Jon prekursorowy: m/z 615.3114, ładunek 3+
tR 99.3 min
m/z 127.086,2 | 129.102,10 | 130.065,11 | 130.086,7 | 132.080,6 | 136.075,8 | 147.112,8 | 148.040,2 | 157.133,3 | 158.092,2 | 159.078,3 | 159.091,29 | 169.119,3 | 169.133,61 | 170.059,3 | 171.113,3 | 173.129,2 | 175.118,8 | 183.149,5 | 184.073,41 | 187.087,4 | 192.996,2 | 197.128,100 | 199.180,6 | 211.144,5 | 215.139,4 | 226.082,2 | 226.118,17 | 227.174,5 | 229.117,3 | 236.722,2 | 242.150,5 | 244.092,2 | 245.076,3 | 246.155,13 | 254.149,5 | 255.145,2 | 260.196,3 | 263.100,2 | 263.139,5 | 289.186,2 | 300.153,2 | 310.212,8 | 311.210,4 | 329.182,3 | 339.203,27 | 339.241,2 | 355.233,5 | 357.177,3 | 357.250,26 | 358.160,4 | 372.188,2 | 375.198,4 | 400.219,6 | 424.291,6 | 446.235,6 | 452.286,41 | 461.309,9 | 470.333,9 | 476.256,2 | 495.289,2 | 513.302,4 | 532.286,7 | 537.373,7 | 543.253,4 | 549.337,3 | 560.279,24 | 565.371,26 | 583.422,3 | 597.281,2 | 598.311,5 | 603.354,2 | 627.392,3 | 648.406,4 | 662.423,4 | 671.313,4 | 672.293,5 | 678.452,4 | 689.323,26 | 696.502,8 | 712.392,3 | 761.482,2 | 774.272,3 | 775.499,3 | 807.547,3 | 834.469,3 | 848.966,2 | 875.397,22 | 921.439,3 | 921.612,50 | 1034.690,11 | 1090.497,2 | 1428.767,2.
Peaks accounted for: 158.092 y1-NH3, 159.078 b2, 159.091 Imm-W, 175.118 y1, 246.155 y2, 254.149 b3-H2O, 329.182 SLQ internal, 355.233 LQL internal, 358.160 LED internal, 375.198 y3, 400.219 b4, 446.235 y4, 495.289 b5-H2O, 513.302 b5, 543.253 y5-NH3, 560.279 y5, 671.313 y6-H2O, 672.293 y6-NH3, 689.323 y6, 875.397 y7
Best hit: ASLQLLEDVWENAEAR (0.99)
Modifications: none
Chemical formula: C80H126N22O28
Precursor error: +0.6 ppm
Bonds covered: 10 of 15
Protein: ADP-ribosyltransferase 3 (inactive) (ART3, A0AC11DXY8)
Organism: Ovis aries
Measured neutral mass: 1842.912 Da

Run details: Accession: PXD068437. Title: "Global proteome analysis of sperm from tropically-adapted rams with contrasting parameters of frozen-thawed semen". organism=Ovis aries. Experimental condition: strain: hair sheep. Proteolytic enzyme: trypsin. Instrument: Q Exactive Plus.